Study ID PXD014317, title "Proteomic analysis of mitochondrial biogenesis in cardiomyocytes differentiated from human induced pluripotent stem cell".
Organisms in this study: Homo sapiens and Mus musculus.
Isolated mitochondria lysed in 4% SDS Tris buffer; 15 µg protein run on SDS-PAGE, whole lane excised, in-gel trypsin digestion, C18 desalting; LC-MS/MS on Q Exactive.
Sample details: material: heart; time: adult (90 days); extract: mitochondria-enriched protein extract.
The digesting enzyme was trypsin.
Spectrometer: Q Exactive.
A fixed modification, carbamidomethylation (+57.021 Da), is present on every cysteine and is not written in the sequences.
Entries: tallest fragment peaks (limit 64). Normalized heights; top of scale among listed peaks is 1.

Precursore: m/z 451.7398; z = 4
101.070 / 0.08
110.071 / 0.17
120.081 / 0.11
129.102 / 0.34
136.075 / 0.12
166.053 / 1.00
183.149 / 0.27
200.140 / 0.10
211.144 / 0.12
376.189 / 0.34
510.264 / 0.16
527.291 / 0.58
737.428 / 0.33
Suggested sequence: ITHLVPGTFSQLESM[Oxidation]K
Certainty: 60%
Lower-ranked matches: anything else (40%)
Precursor neutral mass: 1802.930 Da
Annotation: 376.189 (y6(2+)), 527.291 (b10(2+)), 129.102 (y1-H2O), 101.070 (Imm-Q), 110.071 (Imm-H), 120.081 (Imm-F)